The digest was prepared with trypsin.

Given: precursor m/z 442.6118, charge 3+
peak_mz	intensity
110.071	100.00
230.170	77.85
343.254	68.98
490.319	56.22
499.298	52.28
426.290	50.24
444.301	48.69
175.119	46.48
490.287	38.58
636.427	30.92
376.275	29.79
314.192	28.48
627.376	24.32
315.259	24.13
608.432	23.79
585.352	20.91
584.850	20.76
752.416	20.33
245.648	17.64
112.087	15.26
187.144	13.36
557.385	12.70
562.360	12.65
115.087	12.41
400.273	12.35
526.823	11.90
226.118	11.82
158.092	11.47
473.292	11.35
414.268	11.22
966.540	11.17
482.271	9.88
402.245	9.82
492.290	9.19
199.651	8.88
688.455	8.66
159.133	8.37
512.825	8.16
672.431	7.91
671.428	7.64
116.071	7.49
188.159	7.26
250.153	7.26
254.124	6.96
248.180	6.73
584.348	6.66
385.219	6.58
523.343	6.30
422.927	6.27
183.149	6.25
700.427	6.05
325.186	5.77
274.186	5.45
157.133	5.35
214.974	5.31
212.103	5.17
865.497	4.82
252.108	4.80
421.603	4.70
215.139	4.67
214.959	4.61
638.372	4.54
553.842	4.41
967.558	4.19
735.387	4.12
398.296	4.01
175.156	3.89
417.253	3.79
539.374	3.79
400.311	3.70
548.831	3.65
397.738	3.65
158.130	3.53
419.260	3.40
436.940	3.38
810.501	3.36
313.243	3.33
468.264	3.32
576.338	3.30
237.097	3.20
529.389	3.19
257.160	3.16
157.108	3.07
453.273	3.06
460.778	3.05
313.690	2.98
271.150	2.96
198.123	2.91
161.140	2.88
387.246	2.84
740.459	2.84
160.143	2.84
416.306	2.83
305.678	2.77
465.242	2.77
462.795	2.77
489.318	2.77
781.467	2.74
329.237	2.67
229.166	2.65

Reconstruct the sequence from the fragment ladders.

With a charge of 3+, the precursor at m/z 442.6118 amounts to 1324.814 Da as a neutral molecule.

y fragments, read from the C-terminus, starting with one water and one proton (19.018):
y1 175.119: +156.101 = R
y2 274.186: +99.067 = V
y3 402.245: +128.059 = Q
y4 499.298: +97.053 = P
MH+ exceeds the last y ion by 826.52, corresponding to residues left unassigned

b ions, from the N-terminus, starting at a proton (1.007):
b1 343.254: +342.247 = L/I with the terminal +229.16
b2 444.301: +101.047 = T
b3 557.385: +113.084 = L/I
b4 671.428: +114.043 = N

Joining the ladders at b 671.428 and y 499.298: 156.10 = R

Peptide match (tmt)-ITINRPQVR; calc. mass 1324.814 Da. Telling L from I takes more than these masses.

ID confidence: almost certain
Peak labels: imm(R-NH3) 112.087 | y1-H2O 157.108 | y1-NH3 158.092 | y1 175.119 | tag ion 230.170 | y4²⁺ 250.153 | y2-NH3 257.160 | y2 274.186 | a1 315.259 | int PQV 325.186 | b1 343.254 | y3 402.245 | b5²⁺ 414.268 | a2 416.306 | b2-H2O 426.290 | precursor-NH3³⁺ 436.940 | b2 444.301 | b6²⁺ 462.795 | y4-NH3 482.271 | y8²⁺ 492.290 | y4 499.298 | b7²⁺ 526.823 | a3 529.389 | b3-H2O 539.374 | b3 557.385 | y5-NH3 638.372 | b4 671.428 | y6-NH3 752.416 | b5-NH3 810.501 | y7-NH3 865.497 | y8-NH3 966.540